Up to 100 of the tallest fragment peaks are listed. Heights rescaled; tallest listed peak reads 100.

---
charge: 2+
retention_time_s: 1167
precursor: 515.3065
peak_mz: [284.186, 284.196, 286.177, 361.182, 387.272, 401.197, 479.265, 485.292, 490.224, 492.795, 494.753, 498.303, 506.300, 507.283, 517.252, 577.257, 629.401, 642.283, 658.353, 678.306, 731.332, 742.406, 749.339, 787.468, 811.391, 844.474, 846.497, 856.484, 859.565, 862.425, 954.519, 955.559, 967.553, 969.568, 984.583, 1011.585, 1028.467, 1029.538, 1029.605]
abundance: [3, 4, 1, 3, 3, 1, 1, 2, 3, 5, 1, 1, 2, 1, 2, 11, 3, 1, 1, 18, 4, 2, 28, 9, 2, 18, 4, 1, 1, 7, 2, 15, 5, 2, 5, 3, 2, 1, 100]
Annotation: 387.27 [y(3) +VIR]; 629.40 [y(5) +LE]; 787.47 [y(7) +GT]; 742.41 [b(7)]; 498.30 [y(4)-H2O]; 506.30 [p-H2O(2+)]; 1029.61 [p]
Leading candidate: K[+57.0215]GGTLEVIR
Estimated confidence: 0.35
Competing matches: another sequence or form - 0.65
Precursor neutral mass: 1028.598 Da

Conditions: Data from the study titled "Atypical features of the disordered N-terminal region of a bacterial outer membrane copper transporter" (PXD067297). Material from Caulobacter vibrioides NA1000 was analysed. Sample conditions: strain: NA1000; medium: PYE. Protease: trypsin. For these measurements the instrument was timsTOF Pro.